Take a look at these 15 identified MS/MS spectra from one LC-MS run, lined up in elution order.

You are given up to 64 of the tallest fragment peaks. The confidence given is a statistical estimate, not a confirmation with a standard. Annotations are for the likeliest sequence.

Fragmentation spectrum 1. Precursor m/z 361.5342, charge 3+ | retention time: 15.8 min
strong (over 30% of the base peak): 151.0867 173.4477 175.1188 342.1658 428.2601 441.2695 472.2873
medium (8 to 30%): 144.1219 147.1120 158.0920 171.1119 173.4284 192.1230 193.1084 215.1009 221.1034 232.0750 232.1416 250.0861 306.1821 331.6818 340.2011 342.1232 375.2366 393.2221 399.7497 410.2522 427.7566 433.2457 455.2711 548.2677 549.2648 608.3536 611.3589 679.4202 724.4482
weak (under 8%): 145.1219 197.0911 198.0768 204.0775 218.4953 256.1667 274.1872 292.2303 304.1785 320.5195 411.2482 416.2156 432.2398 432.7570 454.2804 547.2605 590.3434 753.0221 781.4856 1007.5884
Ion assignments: 158.0920 y1-NH3, 175.1188 y1, 221.1034 b2-CH4SO, 274.1872 y2, 306.1821 y5-NH3^2+, 340.2011 precursor-CH4SO^3+, 342.1232 b3, 375.2366 y3, 399.7497 y7^2+, 454.2804 y4-H2O, 472.2873 y4, 611.3589 y5-NH3, 724.4482 y6-NH3
Proposed peptide: HM(ox)GIRPTVR, probability 99%

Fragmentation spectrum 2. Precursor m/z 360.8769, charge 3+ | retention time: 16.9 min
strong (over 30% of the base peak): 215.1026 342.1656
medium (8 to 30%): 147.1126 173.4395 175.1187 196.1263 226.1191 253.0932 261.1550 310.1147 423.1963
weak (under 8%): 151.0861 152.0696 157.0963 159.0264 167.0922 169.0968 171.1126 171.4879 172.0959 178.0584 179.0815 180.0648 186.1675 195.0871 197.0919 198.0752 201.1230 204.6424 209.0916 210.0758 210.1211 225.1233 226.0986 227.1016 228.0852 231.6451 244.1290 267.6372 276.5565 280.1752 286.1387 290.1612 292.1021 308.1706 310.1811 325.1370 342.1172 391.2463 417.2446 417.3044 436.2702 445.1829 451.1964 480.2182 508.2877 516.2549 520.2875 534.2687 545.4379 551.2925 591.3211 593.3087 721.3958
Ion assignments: 147.1126 y1, 210.1211 b4-NH3^2+, 244.1290 y2-NH3, 261.1550 y2, 267.6372 b5-NH3^2+, 417.2446 y4, 436.2702 b4, 534.2687 b5-NH3, 551.2925 b5, 721.3958 b7
Proposed peptide: KLGHDIGVNK, probability 90%

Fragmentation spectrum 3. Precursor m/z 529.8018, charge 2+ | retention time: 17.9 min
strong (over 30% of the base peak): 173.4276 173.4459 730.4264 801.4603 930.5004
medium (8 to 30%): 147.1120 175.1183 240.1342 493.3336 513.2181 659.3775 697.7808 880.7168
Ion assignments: 175.1183 y1, 240.1342 b2-H2O, 659.3775 y6, 730.4264 y7, 801.4603 y8, 930.5004 y9
Proposed peptide: KEAANLAVSR, probability 99%

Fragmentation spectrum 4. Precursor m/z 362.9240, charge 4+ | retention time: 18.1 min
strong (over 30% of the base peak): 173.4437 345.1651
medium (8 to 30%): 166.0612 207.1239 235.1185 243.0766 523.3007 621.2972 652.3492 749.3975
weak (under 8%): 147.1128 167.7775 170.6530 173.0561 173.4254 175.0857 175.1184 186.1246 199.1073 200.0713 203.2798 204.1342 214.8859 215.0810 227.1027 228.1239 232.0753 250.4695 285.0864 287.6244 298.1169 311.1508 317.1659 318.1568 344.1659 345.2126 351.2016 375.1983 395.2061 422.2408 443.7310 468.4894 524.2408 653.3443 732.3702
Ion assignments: 147.1128 y1, 250.4695 y6^3+, 318.1568 y5-NH3^2+, 375.1983 y6^2+, 443.7310 y7^2+, 523.3007 y4, 652.3492 y5, 732.3702 y6-NH3, 749.3975 y6
Proposed peptide: NFGM(ox)PHPEGYRK, probability 90%

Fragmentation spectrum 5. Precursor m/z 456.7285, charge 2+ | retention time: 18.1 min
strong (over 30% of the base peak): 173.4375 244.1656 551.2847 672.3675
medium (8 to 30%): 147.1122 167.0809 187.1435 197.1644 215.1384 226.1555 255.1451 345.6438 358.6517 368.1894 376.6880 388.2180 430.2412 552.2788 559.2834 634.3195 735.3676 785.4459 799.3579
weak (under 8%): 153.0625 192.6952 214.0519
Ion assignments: 147.1122 y1, 187.1435 a2, 215.1384 b2, 226.1555 y2-H2O, 244.1656 y2, 388.2180 y4, 551.2847 y5, 634.3195 y6-CH4SO, 735.3676 y7-CH4SO, 799.3579 y7
Proposed peptide: ITM(ox)YGSPK, probability 99%

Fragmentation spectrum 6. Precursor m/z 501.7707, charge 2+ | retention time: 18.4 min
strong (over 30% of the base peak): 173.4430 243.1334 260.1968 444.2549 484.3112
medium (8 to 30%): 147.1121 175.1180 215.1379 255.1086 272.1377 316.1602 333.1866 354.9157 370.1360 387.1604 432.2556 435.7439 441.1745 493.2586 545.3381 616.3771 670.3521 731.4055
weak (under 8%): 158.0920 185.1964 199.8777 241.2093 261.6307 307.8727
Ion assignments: 158.0920 y1-NH3, 175.1180 y1, 255.1086 b2-NH3, 272.1377 b2, 316.1602 y3-NH3, 333.1866 y3, 370.1360 b3-NH3, 387.1604 b3, 432.2556 y4, 435.7439 y8-NH3^2+, 441.1745 b4-NH3, 444.2549 y8^2+, 493.2586 precursor-NH3^2+, 545.3381 y5, 616.3771 y6, 670.3521 b6, 731.4055 y7
Proposed peptide: DRDAIVTGR, probability 99%

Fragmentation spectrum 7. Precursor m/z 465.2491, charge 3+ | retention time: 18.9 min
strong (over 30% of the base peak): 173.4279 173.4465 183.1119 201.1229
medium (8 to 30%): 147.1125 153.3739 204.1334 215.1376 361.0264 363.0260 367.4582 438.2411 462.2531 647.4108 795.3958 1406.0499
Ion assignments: 147.1125 y1, 201.1229 a2, 204.1334 y2, 438.2411 y4, 462.2531 y8^2+, 795.3958 y7
Proposed peptide: EVEIKDKNFSGK, probability 90%

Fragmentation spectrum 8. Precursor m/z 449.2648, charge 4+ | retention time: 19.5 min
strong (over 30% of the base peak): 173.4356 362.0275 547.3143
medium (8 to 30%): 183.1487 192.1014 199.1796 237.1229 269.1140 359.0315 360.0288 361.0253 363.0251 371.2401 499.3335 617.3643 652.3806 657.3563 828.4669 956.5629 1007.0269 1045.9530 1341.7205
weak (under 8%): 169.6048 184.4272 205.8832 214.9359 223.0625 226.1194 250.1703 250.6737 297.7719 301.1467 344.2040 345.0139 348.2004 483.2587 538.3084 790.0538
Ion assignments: 199.1796 a2, 250.1703 y4^2+, 348.2004 int PIH, 371.2401 y6^2+, 499.3335 y4, 538.3084 y10-H2O^2+, 547.3143 y10^2+, 652.3806 y12^2+, 956.5629 y9
Proposed peptide: IIYTPIHGTGNKPVRK, probability 90%

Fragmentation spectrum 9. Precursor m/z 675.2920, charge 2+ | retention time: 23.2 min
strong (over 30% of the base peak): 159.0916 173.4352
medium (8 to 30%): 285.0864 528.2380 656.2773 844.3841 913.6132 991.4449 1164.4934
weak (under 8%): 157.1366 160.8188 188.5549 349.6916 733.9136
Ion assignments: 159.0916 imm. W, 528.2380 y4, 844.3841 y8, 991.4449 y9
Proposed peptide: WDGFSTGAHEDK, probability 90%

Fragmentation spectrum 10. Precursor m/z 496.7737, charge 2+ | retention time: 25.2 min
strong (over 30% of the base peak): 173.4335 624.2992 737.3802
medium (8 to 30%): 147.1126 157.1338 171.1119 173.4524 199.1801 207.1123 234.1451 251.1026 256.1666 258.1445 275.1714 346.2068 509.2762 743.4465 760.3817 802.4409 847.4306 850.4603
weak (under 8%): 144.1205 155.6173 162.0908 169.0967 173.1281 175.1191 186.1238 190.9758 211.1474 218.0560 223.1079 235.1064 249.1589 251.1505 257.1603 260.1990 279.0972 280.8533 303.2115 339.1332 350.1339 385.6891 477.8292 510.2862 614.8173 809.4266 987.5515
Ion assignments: 147.1126 y1, 256.1666 b3, 257.1603 y2-H2O, 258.1445 y2-NH3, 275.1714 y2, 346.2068 y3, 350.1339 int DYA, 509.2762 y4, 624.2992 y5, 737.3802 y6, 850.4603 y7
Proposed peptide: AALIDYAQK, probability 99%

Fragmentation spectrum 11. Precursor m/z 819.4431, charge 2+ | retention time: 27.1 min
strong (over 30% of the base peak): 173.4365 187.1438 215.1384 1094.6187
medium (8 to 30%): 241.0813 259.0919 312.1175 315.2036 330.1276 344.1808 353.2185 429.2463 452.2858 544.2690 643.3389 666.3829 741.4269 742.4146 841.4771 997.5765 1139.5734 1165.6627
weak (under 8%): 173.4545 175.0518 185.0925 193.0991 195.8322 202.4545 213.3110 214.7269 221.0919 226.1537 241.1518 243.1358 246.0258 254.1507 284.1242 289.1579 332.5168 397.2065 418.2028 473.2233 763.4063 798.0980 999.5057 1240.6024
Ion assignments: 187.1438 a2, 215.1384 b2, 241.0813 int EE-H2O, 243.1358 int LE, 254.1507 int PGV, 259.0919 int EE, 312.1175 int EEA-H2O, 315.2036 y3, 330.1276 int EEA, 344.1808 b3, 353.2185 int PGVV, 429.2463 y4, 452.2858 int PGVVV, 473.2233 b4, 544.2690 b5, 643.3389 y6, 742.4146 y7, 841.4771 y8, 997.5765 y10, 1094.6187 b11, 1165.6627 y12
Proposed peptide: TLEEAPGVVVVDNPAK, probability 99%

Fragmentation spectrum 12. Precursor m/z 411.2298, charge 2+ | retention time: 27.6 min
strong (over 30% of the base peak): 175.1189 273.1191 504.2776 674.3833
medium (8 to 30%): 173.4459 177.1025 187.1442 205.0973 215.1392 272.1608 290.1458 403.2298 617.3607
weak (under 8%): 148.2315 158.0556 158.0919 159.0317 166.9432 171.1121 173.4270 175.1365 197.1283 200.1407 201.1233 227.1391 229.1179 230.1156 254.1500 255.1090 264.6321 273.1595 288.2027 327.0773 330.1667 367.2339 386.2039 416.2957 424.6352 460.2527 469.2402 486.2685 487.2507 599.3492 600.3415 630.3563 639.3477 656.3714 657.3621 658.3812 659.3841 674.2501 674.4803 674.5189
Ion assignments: 158.0919 y1-NH3, 171.1121 int GI, 175.1189 y1, 177.1025 a2, 187.1442 int IT-CO, 197.1283 int IT-H2O, 201.1233 int ID-CO, 205.0973 b2, 215.1392 int IT, 229.1179 int ID, 254.1500 int GIT-H2O, 272.1608 int GIT, 273.1191 y2-NH3, 290.1458 y2, 330.1667 int TID, 386.2039 y3-NH3, 403.2298 y3, 486.2685 y4-H2O, 487.2507 y4-NH3, 504.2776 y4, 599.3492 y5-H2O, 617.3607 y5, 656.3714 y6-H2O, 657.3621 y6-NH3, 674.3833 y6
Proposed peptide: FGITIDR, probability 99%

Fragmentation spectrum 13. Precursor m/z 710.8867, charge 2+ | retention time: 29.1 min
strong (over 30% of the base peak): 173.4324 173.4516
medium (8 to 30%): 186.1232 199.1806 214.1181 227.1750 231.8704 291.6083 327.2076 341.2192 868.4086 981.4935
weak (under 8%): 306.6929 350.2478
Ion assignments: 199.1806 a2, 227.1750 b2, 341.2192 b3, 868.4086 y7, 981.4935 y8
Proposed peptide: ILNVLYTEQEAK, probability 90%

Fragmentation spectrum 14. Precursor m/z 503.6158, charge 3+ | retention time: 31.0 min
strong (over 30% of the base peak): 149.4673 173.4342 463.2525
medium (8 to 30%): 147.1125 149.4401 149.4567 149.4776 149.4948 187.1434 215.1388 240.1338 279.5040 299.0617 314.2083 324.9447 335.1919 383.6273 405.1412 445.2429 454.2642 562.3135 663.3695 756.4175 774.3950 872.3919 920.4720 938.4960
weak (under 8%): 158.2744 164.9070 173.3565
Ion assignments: 147.1125 y1, 240.1338 b3-H2O, 314.2083 int VTI, 335.1919 y3, 445.2429 y5-H2O, 454.2642 b5-H2O, 463.2525 y5, 562.3135 y6, 663.3695 y7, 774.3950 y8-NH3, 920.4720 y9-H2O, 938.4960 y9
Proposed peptide: GTVTIVFQTVGASTK, probability 90%

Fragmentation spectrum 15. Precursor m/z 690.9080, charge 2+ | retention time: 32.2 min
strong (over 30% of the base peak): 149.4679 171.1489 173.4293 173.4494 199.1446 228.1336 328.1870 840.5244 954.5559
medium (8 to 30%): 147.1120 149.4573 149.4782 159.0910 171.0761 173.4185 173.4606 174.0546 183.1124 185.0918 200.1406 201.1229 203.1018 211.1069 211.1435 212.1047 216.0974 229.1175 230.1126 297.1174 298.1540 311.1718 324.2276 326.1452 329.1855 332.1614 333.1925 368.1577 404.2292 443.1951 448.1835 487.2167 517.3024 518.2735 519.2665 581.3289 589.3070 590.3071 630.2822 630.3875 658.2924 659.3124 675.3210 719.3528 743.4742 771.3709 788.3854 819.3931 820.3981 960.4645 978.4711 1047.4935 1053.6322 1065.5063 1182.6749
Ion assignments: 147.1120 y1, 171.1489 a2, 199.1446 b2, 311.1718 int VNP, 324.2276 int PLL, 328.1870 b3, 517.3024 y4, 581.3289 int PLLEQ, 630.3875 y5, 743.4742 y6, 840.5244 y7, 954.5559 y8, 1053.6322 y9, 1182.6749 y10
Proposed peptide: VVEVNPLLEQIK, probability 99%

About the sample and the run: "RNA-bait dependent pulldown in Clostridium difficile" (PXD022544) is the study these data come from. Taxon: Clostridioides difficile 630. Conditions of this sample: strain: 630; material: cell lysate; extract: RNA-bait pull-down eluate (streptavidin beads). Enzymatic digestion was performed using trypsin. Setup: Orbitrap Fusion, HCD.